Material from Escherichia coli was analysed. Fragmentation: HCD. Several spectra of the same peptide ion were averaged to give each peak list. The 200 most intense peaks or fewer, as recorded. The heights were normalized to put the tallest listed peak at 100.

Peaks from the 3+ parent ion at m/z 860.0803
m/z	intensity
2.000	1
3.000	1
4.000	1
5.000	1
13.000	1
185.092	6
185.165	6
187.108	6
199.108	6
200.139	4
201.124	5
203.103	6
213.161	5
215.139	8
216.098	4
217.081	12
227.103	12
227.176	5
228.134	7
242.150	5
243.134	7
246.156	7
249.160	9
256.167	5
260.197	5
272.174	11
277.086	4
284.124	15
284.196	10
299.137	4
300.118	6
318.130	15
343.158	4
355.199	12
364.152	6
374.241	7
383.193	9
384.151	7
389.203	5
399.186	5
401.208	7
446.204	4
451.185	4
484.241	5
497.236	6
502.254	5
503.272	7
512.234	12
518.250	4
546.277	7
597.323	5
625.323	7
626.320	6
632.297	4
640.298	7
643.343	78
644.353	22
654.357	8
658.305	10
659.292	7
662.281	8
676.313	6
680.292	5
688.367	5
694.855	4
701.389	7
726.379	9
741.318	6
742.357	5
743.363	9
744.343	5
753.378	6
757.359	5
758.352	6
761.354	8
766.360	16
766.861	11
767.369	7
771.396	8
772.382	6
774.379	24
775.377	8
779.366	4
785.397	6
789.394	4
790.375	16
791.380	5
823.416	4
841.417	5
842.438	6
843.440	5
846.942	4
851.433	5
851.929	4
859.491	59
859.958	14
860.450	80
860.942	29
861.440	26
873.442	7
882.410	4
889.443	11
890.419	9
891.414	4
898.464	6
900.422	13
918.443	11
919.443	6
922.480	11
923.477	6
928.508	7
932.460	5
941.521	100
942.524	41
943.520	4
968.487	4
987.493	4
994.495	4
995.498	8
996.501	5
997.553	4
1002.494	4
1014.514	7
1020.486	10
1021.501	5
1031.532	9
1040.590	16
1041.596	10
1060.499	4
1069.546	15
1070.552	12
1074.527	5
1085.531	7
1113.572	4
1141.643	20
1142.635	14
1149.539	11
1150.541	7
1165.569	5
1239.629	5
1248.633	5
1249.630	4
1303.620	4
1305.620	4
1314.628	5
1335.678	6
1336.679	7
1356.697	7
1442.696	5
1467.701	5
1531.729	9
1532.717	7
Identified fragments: {"260.20": "y2", "374.24": "y3", "643.34": "y6", "774.38": "y7", "889.44": "y8", "1020.49": "y9", "1149.54": "y10", "1305.62": "y12", "1531.73": "y14", "766.36": "y14^2", "1002.49": "y18^2", "203.10": "b2", "318.13": "b3", "518.25": "b5", "676.31": "b7", "789.39": "b8", "918.44": "b9", "625.32": "y6-18", "757.36": "y7-17", "185.09": "b2-18", "300.12": "b3-18", "399.19": "b4-18", "658.31": "b7-18", "771.40": "b8-18", "900.42": "b9-18", "284.12": "internal-PEG", "343.16": "internal-DNI", "383.19": "internal-PEGV", "384.15": "internal-PGDN", "401.21": "internal-GTIE", "497.24": "internal-PGDNI", "512.23": "internal-PEGVE", "644.35": "y6 M+1", "766.86": "y14^2 M+1", "767.37": "y14^2 M+2", "775.38": "y7 M+1", "919.44": "b9 M+1", "1021.50": "y9 M+1", "1150.54": "y10 M+1", "1532.72": "y14 M+1"}
Putative peptide: TTDVTGTIEL(+15.99)PEGVEMV(+15.99)MPGDNIK - 99%
Modifications: oxidation on L10 and oxidation on V17
Elemental formula: C108H180N26O42S2
Monoisotopic mass: 2577.2190 Da
Order taken from the database: V4-T5, P11-E12, G13-V14, P19-D21, I23-K24